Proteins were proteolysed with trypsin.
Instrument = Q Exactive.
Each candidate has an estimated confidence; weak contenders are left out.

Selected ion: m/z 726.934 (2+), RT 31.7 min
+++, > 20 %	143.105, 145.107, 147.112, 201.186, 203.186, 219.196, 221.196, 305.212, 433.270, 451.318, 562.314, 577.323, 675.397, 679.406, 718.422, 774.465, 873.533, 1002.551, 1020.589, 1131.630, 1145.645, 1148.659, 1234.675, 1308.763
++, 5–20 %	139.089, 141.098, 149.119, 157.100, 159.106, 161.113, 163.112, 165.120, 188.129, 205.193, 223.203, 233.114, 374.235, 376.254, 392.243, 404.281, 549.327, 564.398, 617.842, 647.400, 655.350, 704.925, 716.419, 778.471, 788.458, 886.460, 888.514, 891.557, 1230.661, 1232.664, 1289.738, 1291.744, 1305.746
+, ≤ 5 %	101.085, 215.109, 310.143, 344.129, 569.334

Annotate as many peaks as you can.
y1 (451.32), y3 (679.41), y4 (778.47), y5 (891.56), y6 (1020.59), b1 (433.27), b2 (562.31), b3 (675.40), b4 (774.47), b5 (888.51), b6 (1002.55), a3 (647.40), p-17(2+) (718.42), cleaved tag (305.21)

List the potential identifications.
[+304.2054]-QEIVNNK[+304.2054] - 99%

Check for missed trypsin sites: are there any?
None.

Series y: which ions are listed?
y1, y3, y4, y5 and y6.